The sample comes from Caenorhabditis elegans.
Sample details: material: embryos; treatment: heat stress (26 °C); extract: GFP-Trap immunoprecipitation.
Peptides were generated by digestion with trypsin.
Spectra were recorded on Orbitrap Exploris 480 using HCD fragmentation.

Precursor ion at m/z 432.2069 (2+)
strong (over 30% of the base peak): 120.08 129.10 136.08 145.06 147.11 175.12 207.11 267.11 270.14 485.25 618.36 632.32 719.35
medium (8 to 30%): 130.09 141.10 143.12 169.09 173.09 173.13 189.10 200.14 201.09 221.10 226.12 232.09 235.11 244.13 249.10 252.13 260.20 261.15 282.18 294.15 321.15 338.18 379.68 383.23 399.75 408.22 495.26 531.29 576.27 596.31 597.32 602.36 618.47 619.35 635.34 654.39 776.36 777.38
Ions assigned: {"F immonium": 120.08, "Y immonium": 136.08, "b2": 145.06, "y1": 175.12, "b3": 232.09, "y2-NH3": 321.15, "y2": 338.18, "y6-H2O++": 379.68, "y3": 485.25, "y4": 632.32, "y5": 719.35, "y6": 776.36}
Possible identities: {"SGSFFYR": "99%"}
Theoretical neutral mass: 862.3974 Da | Error: +2.2 ppm | Bonds covered: 6 of 6 | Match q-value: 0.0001 | Protein's organism: Caenorhabditis elegans | Neutral mass: 862.399 Da | Order taken from the database: none